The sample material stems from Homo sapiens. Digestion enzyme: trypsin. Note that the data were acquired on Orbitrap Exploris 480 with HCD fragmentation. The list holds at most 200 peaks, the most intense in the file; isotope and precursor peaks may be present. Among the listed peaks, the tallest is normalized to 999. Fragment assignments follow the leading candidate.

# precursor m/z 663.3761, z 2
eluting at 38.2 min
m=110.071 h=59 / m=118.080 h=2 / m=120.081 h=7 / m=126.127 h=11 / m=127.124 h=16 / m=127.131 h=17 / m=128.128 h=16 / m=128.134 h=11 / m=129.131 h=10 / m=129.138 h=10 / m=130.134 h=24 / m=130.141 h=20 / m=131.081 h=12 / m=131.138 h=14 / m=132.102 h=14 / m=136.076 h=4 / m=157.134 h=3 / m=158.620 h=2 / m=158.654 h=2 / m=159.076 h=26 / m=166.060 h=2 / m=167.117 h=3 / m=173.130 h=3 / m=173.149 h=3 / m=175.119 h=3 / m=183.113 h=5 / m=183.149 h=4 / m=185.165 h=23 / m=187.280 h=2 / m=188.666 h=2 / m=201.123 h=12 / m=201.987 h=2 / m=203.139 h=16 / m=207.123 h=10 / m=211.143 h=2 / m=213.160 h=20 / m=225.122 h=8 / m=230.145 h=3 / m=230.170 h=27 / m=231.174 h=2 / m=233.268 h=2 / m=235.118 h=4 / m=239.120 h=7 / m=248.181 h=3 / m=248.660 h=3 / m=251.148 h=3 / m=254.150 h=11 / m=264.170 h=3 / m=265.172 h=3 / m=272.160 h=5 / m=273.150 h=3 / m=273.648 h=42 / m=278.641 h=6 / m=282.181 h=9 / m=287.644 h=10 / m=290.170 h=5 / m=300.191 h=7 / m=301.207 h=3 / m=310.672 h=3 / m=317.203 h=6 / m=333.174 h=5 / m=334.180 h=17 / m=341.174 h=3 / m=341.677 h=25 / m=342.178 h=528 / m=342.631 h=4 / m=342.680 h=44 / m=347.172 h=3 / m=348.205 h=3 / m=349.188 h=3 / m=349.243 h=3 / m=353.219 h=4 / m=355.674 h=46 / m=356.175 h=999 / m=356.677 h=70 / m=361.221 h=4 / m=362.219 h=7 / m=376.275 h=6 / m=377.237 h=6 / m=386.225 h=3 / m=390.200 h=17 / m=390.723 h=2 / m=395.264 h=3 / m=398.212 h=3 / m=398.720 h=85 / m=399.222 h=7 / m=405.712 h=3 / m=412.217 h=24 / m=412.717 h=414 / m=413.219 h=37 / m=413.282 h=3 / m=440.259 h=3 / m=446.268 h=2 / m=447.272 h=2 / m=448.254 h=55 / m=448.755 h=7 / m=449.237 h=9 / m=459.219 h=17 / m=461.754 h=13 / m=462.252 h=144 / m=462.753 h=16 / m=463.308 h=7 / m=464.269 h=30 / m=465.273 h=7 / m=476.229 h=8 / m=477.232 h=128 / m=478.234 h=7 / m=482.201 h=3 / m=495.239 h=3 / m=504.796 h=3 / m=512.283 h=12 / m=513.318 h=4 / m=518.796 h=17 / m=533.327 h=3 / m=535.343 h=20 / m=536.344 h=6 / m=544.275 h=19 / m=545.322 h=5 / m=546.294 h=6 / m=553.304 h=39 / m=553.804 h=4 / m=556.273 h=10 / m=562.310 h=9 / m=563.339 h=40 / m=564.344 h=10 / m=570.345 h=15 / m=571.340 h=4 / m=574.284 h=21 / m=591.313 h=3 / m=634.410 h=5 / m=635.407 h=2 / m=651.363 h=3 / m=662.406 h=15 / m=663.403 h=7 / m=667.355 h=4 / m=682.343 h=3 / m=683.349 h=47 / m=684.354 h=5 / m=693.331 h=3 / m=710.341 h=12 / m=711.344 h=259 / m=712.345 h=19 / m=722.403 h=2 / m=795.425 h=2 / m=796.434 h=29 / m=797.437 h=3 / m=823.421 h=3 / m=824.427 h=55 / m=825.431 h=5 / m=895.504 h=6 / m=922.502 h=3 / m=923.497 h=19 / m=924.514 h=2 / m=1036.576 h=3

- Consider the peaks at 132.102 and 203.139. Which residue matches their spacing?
  A gap of 71.037 fits alanine (A), residue mass 71.037.

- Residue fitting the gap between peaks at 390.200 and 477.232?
  The distance between the peaks is 87.032, which fits the residue mass of serine (S), 87.032.

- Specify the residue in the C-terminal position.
  L/I (leucine or isoleucine).

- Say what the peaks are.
  132.102,y1
203.139,y2
290.170,y3
390.200,b1
477.232,b2
574.284,b3
711.344,b4
824.427,b5
412.717,b5^2+
923.497,b6
462.252,b6^2+
1036.576,b7
518.796,b7^2+
562.310,b8^2+
272.160,y3-H2O
459.219,b2-H2O
556.273,b3-H2O
693.331,b4-H2O
553.304,b8-H2O^2+
449.237,a2
546.294,a3
683.349,a4
796.434,a5
895.504,a6
282.181,int VLS-H2O
300.191,int VLS
348.205,int PHL
447.272,int PHLV
110.071,H immonium
230.170,intact tag
126.127,tag reporter
127.124,tag reporter
127.131,tag reporter
128.128,tag reporter
128.134,tag reporter
129.131,tag reporter
129.138,tag reporter
130.134,tag reporter
130.141,tag reporter
131.138,tag reporter
231.174,intact tag isotope
413.219,b5^2+ isotope
462.753,b6^2+ isotope
478.234,b2 isotope
553.804,b8-H2O^2+ isotope
684.354,a4 isotope
712.345,b4 isotope
797.437,a5 isotope
825.431,b5 isotope

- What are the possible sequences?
  [+229.1629]-C[+57.0215]SPHLVLSAL
ID confidence: 99%

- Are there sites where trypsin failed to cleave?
  None present.

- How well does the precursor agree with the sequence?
  The calculated value is m/z 663.3761, and the resulting error is 0.0 ppm.

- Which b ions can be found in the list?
  b1, b2, b3, b4, b5, b6, b7 and b8.

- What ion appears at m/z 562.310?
  m/z 562.310 is labelled b8^2+, which refers to the first 8 residues (CSPHLVLS), charge 2+.